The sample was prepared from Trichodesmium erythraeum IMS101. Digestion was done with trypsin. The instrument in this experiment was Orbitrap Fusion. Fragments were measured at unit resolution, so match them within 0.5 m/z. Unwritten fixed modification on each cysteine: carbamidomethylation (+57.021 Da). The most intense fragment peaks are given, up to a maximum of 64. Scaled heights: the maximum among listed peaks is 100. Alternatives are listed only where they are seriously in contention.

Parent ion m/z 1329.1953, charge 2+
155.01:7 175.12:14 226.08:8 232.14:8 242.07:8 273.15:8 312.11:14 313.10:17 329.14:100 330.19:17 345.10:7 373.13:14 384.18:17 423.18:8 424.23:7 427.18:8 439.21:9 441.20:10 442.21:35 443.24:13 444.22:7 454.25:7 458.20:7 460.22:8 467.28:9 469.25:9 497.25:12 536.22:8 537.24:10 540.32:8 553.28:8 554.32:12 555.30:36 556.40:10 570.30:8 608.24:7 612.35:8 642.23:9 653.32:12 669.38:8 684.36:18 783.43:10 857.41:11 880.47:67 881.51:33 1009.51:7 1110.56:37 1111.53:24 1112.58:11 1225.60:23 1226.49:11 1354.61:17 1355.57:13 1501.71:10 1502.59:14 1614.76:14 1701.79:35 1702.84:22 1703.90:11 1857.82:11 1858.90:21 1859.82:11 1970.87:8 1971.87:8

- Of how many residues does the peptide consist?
  Number of residues: 25.

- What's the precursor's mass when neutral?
  Computed: 2656.376 Da. Method: (m/z − 1.00728) × 2.

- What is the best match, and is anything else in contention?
  VFGPASQLGVSLFEDTEPVELLPGR
Confidence: 99%

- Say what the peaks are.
  y1 at 175.12, y2 at 232.14, y3-NH3 at 312.11, y3 at 329.14, a4 at 373.13, b4-NH3 at 384.18, y4 at 442.21, y4 iso1 at 443.24, b5-H2O at 454.25, y5-H2O at 537.24, y5 at 555.30, y5 iso1 at 556.40, b7-H2O at 669.38, y6 at 684.36, y7 at 783.43, b9 at 857.41, y8 at 880.47, y8 iso1 at 881.51, y9 at 1009.51, y10 at 1110.56, y10 iso1 at 1111.53, y11 at 1225.60, y11 iso1 at 1226.49, y12 at 1354.61, y12 iso1 at 1355.57, y13 at 1501.71, y14 at 1614.76, y15 at 1701.79, y15 iso1 at 1702.84, y17 or b18-NH3 at 1857.82, y18 at 1970.87, y18 iso1 at 1971.87

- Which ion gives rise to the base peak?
  m/z 329.14: y3, the last 3 residues (PGR), charge 1+.